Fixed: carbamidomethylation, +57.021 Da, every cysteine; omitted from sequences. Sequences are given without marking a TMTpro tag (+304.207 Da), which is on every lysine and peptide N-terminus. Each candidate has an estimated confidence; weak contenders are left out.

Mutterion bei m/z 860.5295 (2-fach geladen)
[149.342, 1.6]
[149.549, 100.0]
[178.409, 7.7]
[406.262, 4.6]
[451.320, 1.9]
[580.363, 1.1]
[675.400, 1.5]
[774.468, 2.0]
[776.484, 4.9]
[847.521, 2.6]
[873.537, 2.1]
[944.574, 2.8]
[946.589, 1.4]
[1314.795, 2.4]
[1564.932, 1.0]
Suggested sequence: TPTAVVAPVEK, probability 0.99
Bond coverage: 7 of 10 | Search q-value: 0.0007 | Protein match: CAP-Gly domain-containing linker protein 1 (CLIP1, P30622) | Position in protein: 25-35 | Neutral mass: 1719.044 Da | Stretches of unproven order: P2-A4, P8-V9
Ion assignments:
[149.342, 1.6] [?]
[149.549, 100.0] [?]
[178.409, 7.7] [?]
[406.262, 4.6] [b1]
[451.320, 1.9] [y1]
[580.363, 1.1] [y2]
[675.400, 1.5] [b4]
[774.468, 2.0] [b5]
[776.484, 4.9] [y4]
[847.521, 2.6] [y5]
[873.537, 2.1] [b6]
[944.574, 2.8] [b7]
[946.589, 1.4] [y6]
[1314.795, 2.4] [y10]
[1564.932, 1.0] [?]

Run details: Source species: Homo sapiens. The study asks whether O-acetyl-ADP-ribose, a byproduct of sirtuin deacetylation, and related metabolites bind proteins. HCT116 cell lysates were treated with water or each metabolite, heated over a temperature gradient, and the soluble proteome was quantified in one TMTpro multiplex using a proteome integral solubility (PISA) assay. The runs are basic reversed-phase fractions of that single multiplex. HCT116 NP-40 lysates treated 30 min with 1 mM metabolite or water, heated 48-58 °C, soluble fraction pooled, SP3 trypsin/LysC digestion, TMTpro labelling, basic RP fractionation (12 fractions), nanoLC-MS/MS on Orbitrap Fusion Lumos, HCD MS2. Conditions of this sample: strain: HCT116; material: cell lysate; extract: soluble fraction after 48-58 °C heat gradient; multiplexed treatments: water control, O-acetyl-ADP-ribose, ADP-ribose, nicotinamide, NAD, AMP (1 mM each). The peptides come from proteins digested with trypsin. Tandem mass spectra were obtained on Orbitrap Fusion Lumos by means of HCD fragmentation.